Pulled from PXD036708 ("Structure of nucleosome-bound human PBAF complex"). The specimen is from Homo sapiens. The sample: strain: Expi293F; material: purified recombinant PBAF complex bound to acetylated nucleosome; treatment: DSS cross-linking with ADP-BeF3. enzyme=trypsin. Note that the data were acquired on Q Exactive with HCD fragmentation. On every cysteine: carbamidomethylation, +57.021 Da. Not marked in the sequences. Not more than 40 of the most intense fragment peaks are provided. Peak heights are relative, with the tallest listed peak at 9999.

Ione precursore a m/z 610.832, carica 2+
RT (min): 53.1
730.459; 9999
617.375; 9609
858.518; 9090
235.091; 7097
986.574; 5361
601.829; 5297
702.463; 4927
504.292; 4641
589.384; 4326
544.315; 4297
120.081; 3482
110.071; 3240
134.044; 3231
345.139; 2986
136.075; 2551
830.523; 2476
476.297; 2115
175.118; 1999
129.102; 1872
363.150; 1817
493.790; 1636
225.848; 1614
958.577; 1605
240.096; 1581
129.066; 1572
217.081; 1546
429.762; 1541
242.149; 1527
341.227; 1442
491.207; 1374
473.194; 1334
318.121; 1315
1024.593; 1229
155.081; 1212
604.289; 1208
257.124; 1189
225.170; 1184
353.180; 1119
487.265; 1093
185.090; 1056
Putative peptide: RLAYLLQQTD (prob. 99%)
Molecular formula: C54H89N15O17; Calculated monoisotopic mass: 1219.6561 Da; Bond coverage: 7 of 9; Specificity: one end was not made by the enzyme
Annotation: b6 = 730.459; b5 = 617.375; b7 = 858.518; y2 = 235.091; b8 = 986.574; prec-H2O^2+ = 601.829; a6 = 702.463; b4 = 504.292; a5 = 589.384; b9^2+ = 544.315; y1 = 134.044; y3-H2O = 345.139; immonium Y = 136.075; a7 = 830.523; a4 = 476.297; y3 = 363.150; b8^2+ = 493.790; a8 = 958.577; y2-H2O = 217.081; b7^2+ = 429.762; internal LQ = 242.149; b3 = 341.227; y4 = 491.207; y4-H2O = 473.194; y5 = 604.289; internal QQ = 257.124; b4-NH3 = 487.265